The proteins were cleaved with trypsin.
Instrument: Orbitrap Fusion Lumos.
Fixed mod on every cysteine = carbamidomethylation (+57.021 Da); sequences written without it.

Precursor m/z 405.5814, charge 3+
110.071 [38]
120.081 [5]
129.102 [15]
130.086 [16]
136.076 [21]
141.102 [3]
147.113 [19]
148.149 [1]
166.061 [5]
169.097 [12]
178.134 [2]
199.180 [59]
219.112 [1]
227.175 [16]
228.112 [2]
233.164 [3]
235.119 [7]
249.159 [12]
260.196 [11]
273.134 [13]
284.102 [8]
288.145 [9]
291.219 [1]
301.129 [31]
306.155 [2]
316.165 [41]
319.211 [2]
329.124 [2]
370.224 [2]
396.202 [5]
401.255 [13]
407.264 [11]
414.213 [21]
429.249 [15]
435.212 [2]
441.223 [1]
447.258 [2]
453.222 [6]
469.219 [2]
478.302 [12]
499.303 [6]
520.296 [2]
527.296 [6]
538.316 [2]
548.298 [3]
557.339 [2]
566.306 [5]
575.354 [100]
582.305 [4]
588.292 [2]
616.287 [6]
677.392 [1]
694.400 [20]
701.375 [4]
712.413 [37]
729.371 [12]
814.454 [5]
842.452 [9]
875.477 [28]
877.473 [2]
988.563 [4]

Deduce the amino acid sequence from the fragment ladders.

Precursor m/z = 405.5814, charge = 3+, neutral mass = 1213.722 Da.

y series, C-terminal residue first, counted from water plus a proton (19.018):
y1 147.113: +128.095 = K
y2 260.196: +113.083 = L/I
y3 407.264: +147.068 = F
y4 478.302: +71.038 = A
y5 575.354: +97.052 = P
y6 712.413: +137.059 = H
y7 875.477: +163.064 = Y
y8 988.563: +113.086 = L/I
Going from the last y ion to the whole peptide (MH+): 226.17 = perhaps L/I + L/I

From these steps alone: [226.17 Da]LYHPAFLK. L = Leu or Ile.

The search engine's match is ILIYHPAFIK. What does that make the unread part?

226.17 Da is IL, whose residues add up to 226.168.
The whole peptide comes to 1213.722 Da, against 1213.722 measured.

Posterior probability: 99%
Labelled peaks: 110.071 is imm H, 120.081 is imm F, 129.102 is y1-H2O, 130.086 is y1-NH3, 136.076 is imm Y, 141.102 is int PA-CO, 147.113 is y1, 169.097 is int PA, 199.180 is a2, 219.112 is int AF, 227.175 is b2, 235.119 is int HP, 260.196 is y2, 273.134 is int YH-CO, 301.129 is int YH, 306.155 is int HPA, 316.165 is int PAF, 407.264 is y3, 414.213 is int IYH, 429.249 is int PAFI, 453.222 is int HPAF, 469.219 is int YHPA, 478.302 is y4, 527.296 is int LIYH, 575.354 is y5, 712.413 is y6, 875.477 is y7, 988.563 is y8